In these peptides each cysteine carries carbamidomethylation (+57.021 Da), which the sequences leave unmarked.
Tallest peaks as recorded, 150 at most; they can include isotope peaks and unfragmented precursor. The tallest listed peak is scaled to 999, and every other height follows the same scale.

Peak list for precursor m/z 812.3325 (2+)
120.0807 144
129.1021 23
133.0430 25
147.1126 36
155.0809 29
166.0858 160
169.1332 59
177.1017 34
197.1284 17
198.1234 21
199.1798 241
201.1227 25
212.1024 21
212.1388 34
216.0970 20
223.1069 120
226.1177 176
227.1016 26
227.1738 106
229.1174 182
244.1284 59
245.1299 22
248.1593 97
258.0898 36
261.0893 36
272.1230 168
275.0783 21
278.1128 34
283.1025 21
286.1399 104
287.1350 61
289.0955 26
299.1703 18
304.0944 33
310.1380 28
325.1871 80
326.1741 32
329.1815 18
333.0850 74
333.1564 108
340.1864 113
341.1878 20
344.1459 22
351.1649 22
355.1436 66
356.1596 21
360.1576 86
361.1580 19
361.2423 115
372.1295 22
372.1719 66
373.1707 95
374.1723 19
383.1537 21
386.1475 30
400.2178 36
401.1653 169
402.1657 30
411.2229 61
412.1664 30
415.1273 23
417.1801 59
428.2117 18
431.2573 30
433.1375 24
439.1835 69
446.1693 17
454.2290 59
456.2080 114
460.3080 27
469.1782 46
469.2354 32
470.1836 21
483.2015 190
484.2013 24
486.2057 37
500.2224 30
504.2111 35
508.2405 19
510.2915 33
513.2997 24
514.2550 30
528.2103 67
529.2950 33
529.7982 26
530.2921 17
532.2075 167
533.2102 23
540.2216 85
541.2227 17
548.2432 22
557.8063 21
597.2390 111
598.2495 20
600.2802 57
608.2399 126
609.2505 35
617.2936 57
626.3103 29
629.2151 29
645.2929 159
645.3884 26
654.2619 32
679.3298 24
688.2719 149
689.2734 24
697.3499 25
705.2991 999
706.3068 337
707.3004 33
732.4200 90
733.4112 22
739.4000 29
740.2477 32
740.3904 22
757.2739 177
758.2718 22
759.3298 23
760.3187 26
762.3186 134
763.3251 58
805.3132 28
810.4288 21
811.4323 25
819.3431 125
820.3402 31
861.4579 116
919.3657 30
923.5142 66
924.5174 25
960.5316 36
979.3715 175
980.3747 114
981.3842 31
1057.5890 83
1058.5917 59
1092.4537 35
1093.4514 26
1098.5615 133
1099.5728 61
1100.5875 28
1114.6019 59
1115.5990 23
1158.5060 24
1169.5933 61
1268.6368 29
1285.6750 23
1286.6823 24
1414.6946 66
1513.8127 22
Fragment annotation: Imm-F 120.08; Imm-C(cam) 133.04; y1 166.09; internal-GGP 212.10; y2 223.11; a3 244.13; a3 M+1 245.13; b3 272.12; internal-CGG 275.08; y3-H2O 333.16; internal-DVE 344.15; y3 351.16; internal-PPC 355.14; internal-EML-H2O 356.16; internal-VEM 360.16; internal-VEM M+1 361.16; internal-CGGP 372.13; a4 373.17; internal-EML 374.17; b4-H2O 383.15; internal-PCQ 386.15; b4 401.17; b4 M+1 402.17; internal-GPPC 412.17; internal-PPCQ 483.20; internal-PPCQ M+1 484.20; a5 504.21; b5 532.21; b5 M+1 533.21; internal-PPCQG 540.22; internal-PPCQG M+1 541.22; a6 617.29; b6 645.29; y6-NH3 688.27; y6-NH3 M+1 689.27; y6 705.30; y6 M+1 706.31; y7 762.32; y7 M+1 763.33; b7 805.31; y8 819.34; y8 M+1 820.34; b9 919.37; y9 979.37; y9 M+1 980.37; y9 M+2 981.38; y10 1092.45; y10 M+1 1093.45
Plausible peptides:
* GDVEMLCGGPPCQGF (99%)
From protein: DNA (cytosine-5)-methyltransferase 1 (DNMT1, P26358) | Organism: Homo sapiens | Precursor neutral mass: 1622.650 Da | Order not fixed by the main ion series: G1-V3, P10-C12
Probably mixed in: IITGGAPELAVEGNGPVESNAVLTK/3 at m/z 812.77, with y1 147.11; b2 227.17; y2 248.16; y3 361.24; y4 460.31; b6 513.30; y6 645.39; y7 732.42; b8 739.40; b10 923.51; y9 960.53; y10 1057.59; y11 1114.60; y13 1285.68

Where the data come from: Sample origin: Homo sapiens. Conditions of this sample: strain: K562; treatment: none (nuclear proteome); extract: nuclear extract, FASP digest; method: label-free, SAX fractionation; fraction: SAX pH 8. The technique used to fragment the peptides was HCD.